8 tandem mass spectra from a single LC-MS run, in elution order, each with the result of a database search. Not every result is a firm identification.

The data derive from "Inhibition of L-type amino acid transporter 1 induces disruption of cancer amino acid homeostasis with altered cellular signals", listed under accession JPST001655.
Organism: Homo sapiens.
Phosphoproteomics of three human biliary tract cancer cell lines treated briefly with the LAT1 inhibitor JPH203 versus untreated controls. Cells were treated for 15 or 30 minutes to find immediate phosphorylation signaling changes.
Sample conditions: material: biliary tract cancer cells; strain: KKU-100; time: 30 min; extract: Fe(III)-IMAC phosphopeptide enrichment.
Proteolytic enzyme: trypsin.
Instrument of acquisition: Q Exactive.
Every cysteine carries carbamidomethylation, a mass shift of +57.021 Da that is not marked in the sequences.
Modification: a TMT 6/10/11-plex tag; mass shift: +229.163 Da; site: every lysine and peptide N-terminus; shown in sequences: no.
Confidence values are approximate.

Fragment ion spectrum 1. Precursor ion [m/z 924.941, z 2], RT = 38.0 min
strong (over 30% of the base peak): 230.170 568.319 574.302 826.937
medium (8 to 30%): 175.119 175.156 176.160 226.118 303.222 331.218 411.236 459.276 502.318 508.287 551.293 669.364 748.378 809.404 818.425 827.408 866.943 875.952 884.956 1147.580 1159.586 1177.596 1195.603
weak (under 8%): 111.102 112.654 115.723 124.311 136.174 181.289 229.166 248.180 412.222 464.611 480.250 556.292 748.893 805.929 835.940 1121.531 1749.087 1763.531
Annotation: {"175.119": "y1 +R", "568.319": "y5", "669.364": "y6 +T", "331.218": "b1 +T", "459.276": "b2 +Q", "574.302": "b3 +D", "551.293": "y5-NH3", "1177.596": "y12-H3PO4", "556.292": "b3-H2O", "827.408": "b6-H3PO4", "303.222": "a1", "875.952": "precursor-H3PO4^2+", "226.118": "internal PQ", "230.170": "cleaved tag"}
Peptide candidates: {"TQDPSS(ph)PGTTPPQAR": 0.65, "TQDPS(ph)SPGTTPPQAR": 0.25, "TQDPSSPGT(ph)TPPQAR": 0.05}
The doubt is over which residue is modified.

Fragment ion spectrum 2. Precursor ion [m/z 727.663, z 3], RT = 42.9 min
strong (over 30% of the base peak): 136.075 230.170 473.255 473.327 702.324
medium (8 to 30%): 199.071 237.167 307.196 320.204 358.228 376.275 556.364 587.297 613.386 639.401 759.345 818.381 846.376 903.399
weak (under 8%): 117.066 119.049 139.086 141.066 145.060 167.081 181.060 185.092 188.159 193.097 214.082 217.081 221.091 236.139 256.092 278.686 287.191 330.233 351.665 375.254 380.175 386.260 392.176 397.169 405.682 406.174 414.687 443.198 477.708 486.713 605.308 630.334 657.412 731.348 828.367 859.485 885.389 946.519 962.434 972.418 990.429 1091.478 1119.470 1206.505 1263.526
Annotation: {"376.275": "y1 +K", "473.327": "y2 +P", "237.167": "y2^2+", "287.191": "b1 +G", "358.228": "b2 +A", "473.255": "b3 +D", "587.297": "b4 +N", "702.324": "b5 +D", "759.345": "b6 +G", "846.376": "b7 +S", "903.399": "b8 +G", "990.429": "b9 +S", "1119.470": "b10 +E", "1206.505": "b11 +S", "1263.526": "b12 +G", "556.364": "y3-H3PO4", "278.686": "y3-H3PO4^2+", "657.412": "y4-H3PO4", "828.367": "b7-H2O", "885.389": "b8-H2O", "972.418": "b9-H2O", "330.233": "a2", "731.348": "a6", "818.381": "a7", "962.434": "a9", "1091.478": "a10", "117.066": "internal GS-CO", "145.060": "internal GS", "193.097": "internal GY-CO", "199.071": "internal SE-H2O", "217.081": "internal SE", "221.091": "internal GY", "136.075": "immonium Y", "230.170": "cleaved tag"}
Peptide candidates: {"GADNDGSGSESGYTT(ph)PK": 0.99}

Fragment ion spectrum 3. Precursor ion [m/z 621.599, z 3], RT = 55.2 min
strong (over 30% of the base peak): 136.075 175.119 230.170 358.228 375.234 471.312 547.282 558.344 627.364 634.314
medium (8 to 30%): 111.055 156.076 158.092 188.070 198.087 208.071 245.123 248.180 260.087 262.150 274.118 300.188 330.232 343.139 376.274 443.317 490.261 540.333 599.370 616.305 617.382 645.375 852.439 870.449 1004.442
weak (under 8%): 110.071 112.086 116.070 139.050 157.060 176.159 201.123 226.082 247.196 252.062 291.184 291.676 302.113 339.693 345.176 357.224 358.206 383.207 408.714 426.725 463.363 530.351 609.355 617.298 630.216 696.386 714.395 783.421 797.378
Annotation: {"175.119": "y1 +R", "262.150": "y2 +S", "375.234": "y3 +I", "490.261": "y4 +D", "547.282": "y5 +G", "634.314": "y6 +S", "797.378": "y7 +Y", "358.228": "b1 +Q", "471.312": "b2 +L", "558.344": "b3 +S", "645.375": "b4 +S", "158.092": "y1-NH3", "245.123": "y2-NH3", "357.224": "y3-H2O", "358.206": "y3-NH3", "616.305": "y6-H2O", "540.333": "b3-H2O", "627.364": "b4-H2O", "714.395": "b5-H3PO4", "330.232": "a1", "443.317": "a2", "530.351": "a3", "617.382": "a4", "201.123": "internal LS", "260.087": "internal SGD", "112.086": "immonium R-NH3", "136.075": "immonium Y", "230.170": "cleaved tag"}
Peptide candidates: {"QLSSS(ph)S(ph)SYSGDISR": 0.35, "QLSSS(ph)SS(ph)YSGDISR": 0.30, "QLSSSS(ph)S(ph)YSGDISR": 0.25}
The doubt is over which residue is modified.

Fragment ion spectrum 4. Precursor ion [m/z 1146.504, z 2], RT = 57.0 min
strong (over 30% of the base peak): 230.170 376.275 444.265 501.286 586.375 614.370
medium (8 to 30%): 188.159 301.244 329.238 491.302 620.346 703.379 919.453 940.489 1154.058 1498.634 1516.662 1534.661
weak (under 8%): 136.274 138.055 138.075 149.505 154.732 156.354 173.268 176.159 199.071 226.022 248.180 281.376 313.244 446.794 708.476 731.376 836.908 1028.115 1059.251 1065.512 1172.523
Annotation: {"376.275": "y1 +K", "491.302": "y2 +D", "620.346": "y3 +E", "329.238": "b1 +V", "444.265": "b2 +D", "501.286": "b3 +G", "614.370": "b4 +I", "940.489": "b7 +PND", "703.379": "y4-CH4SO", "301.244": "a1", "586.375": "a4", "230.170": "cleaved tag"}
Peptide candidates: {"VDGIPNDSSDS(ph)EM(ox)EDK": 0.40, "VDGIPNDSS(ph)DSEM(ox)EDK": 0.30, "VDGIPNDS(ph)SDSEM(ox)EDK": 0.30}
The doubt is over which residue is modified.

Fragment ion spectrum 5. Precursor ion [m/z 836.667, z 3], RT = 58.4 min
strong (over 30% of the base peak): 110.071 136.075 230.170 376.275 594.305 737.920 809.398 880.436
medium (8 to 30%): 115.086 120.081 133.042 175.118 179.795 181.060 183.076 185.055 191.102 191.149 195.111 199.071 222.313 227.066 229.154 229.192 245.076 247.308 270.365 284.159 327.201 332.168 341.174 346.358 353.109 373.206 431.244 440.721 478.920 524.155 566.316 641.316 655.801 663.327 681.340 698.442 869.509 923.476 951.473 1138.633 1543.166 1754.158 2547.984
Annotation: {"191.102": "y2 +TA", "431.244": "b3 +GGS", "594.305": "b4 +Y", "681.340": "b5 +S", "809.398": "b6 +Q", "880.436": "b7 +A", "951.473": "b8 +A", "373.206": "y4-H3PO4", "663.327": "b5-H2O", "566.316": "a4", "923.476": "a8", "133.042": "immonium C(cam)", "136.075": "immonium Y", "230.170": "cleaved tag"}
Peptide candidates: {"GGSYSQAACS(ph)DSAQGSDVS(ph)LTA": 0.30, "GGSYSQAACSDS(ph)AQGSDVS(ph)LTA": 0.25, "GGSYSQAACSDSAQGS(ph)DVS(ph)LTA": 0.15, "GGSYSQAACS(ph)DSAQGS(ph)DVSLTA": 0.05}
The doubt is over which residue is modified.

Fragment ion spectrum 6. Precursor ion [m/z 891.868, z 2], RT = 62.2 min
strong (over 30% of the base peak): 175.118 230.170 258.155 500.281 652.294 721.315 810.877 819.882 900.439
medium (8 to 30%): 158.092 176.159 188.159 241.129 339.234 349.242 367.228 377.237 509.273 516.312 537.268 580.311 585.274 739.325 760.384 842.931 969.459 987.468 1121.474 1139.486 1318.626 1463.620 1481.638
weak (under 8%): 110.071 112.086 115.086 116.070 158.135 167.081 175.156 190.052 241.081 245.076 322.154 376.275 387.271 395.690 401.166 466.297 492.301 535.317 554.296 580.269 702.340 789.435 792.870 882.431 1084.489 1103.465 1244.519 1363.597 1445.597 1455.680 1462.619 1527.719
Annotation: {"175.118": "y1 +R", "322.154": "y2 +M(ox)", "377.237": "b1 +F", "537.268": "b2 +C", "652.294": "b3 +D", "739.325": "b4 +S", "158.092": "y1-NH3", "258.155": "y2-CH4SO", "500.281": "y4-CH4SO", "721.315": "b4-H2O", "1121.474": "b8-H3PO4", "1363.597": "b10-H3PO4", "349.242": "a1", "509.273": "a2", "401.166": "internal DSPT", "112.086": "immonium R-NH3", "230.170": "cleaved tag"}
Peptide candidates: {"FCDSPTS(ph)DLEM(ox)R": 0.55, "FCDSPT(ph)SDLEM(ox)R": 0.35, "FCDS(ph)PTSDLEM(ox)R": 0.10}
The doubt is over which residue is modified.

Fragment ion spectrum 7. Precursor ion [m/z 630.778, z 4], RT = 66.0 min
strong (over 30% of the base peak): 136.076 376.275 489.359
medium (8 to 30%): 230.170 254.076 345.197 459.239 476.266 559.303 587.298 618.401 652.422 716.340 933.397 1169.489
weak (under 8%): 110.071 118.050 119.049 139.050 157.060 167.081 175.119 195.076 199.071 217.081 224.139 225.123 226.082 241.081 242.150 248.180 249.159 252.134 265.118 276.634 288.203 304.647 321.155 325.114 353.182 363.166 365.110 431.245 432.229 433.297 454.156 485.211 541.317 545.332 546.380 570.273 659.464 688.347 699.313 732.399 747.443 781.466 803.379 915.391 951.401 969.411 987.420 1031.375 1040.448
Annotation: {"376.275": "y1 +K", "489.359": "y2 +I", "652.422": "y3 +Y", "781.466": "y4 +E", "345.197": "b1 +D", "459.239": "b2 +N", "587.298": "b3 +Q", "716.340": "b4 +E", "803.379": "b5 +S", "570.273": "b3-NH3", "699.313": "b4-NH3", "987.420": "b7-H3PO4", "431.245": "a2", "559.303": "a3", "688.347": "a4", "199.071": "internal ES-H2O", "217.081": "internal ES", "136.076": "immonium Y", "230.170": "cleaved tag"}
Peptide candidates: {"DNQESS(ph)DAELS(ph)SSEYIK": 0.30, "DNQESS(ph)DAELSS(ph)SEYIK": 0.15, "DNQESS(ph)DAELSSS(ph)EYIK": 0.15, "DNQESSDAELS(ph)S(ph)SEYIK": 0.10}
The doubt is over which residue is modified.

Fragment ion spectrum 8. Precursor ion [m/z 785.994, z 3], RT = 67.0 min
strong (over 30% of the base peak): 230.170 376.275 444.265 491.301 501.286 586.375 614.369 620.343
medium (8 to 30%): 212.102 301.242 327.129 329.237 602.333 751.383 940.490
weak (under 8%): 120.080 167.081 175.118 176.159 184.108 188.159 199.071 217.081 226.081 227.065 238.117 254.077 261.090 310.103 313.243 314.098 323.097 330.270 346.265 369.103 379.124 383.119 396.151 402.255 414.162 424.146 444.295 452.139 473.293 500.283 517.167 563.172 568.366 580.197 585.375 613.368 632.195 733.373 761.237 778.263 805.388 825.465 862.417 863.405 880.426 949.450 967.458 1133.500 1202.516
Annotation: {"376.275": "y1 +K", "491.301": "y2 +D", "620.343": "y3 +E", "751.383": "y4 +M", "880.426": "y5 +E", "967.458": "y6 +S", "329.237": "b1 +V", "444.265": "b2 +D", "501.286": "b3 +G", "614.369": "b4 +I", "825.465": "b6 +PN", "940.490": "b7 +D", "602.333": "y3-H2O", "733.373": "y4-H2O", "862.417": "y5-H2O", "863.405": "y5-NH3", "949.450": "y6-H2O", "301.242": "a1", "473.293": "a3", "586.375": "a4", "184.108": "internal PN-CO", "199.071": "internal SE-H2O", "212.102": "internal PN", "217.081": "internal SE", "261.090": "internal EM", "327.129": "internal PND", "230.170": "cleaved tag"}
Peptide candidates: {"VDGIPNDS(ph)S(ph)DSEMEDK": 0.85, "VDGIPNDS(ph)SDS(ph)EMEDK": 0.10}
The doubt is over which residue is modified.